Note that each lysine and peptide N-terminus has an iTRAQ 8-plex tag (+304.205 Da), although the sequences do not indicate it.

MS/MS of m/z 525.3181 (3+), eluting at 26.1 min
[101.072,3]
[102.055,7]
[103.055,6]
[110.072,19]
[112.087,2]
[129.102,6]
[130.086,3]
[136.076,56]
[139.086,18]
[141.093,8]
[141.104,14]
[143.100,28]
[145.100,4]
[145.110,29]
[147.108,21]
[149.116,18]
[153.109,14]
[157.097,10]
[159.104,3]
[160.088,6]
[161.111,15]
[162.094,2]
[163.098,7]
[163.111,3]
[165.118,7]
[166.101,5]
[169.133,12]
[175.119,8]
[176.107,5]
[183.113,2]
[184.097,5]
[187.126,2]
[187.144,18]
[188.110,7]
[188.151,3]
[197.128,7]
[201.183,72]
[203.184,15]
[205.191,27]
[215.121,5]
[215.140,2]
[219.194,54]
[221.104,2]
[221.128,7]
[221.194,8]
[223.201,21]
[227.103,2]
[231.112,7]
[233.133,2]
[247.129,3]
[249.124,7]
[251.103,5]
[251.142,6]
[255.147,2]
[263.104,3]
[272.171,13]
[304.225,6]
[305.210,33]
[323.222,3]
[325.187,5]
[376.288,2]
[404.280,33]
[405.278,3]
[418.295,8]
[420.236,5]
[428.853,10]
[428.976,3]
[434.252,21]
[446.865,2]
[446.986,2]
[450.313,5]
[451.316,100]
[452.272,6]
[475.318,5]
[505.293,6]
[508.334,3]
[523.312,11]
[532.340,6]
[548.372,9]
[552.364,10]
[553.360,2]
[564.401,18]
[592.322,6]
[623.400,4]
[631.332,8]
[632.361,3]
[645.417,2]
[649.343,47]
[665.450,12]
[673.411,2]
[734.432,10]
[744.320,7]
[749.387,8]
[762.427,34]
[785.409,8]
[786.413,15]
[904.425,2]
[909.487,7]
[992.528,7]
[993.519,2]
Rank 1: EASGLFTIK, probability 99%
Precursor error: -0.8 ppm
Explained intensity: 28%
Cleavages seen: 8 of 8
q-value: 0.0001
Explained peaks: E immonium = 102.055; cleaved tag = 305.210; b1 = 434.252; y1 = 451.316; b2 = 505.293; y2 = 564.401; b3 = 592.322; b4-H2O = 631.332; b4 = 649.343; y3 = 665.450; a5 = 734.432; b5 = 762.427; b6 = 909.487; b7-H2O = 992.528

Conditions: Species: Acanthochromis polyacanthus. Sample details: material: whole brain; time: juvenile, 5 weeks old; extract: protein, tryptic peptides, SCX fractionated; mixed channels: control and elevated CO2 (short-term, long-term, inter-generational) for sensitive and tolerant parental phenotypes. The proteins underwent trypsin digestion. MS/MS acquired on Q Exactive HF.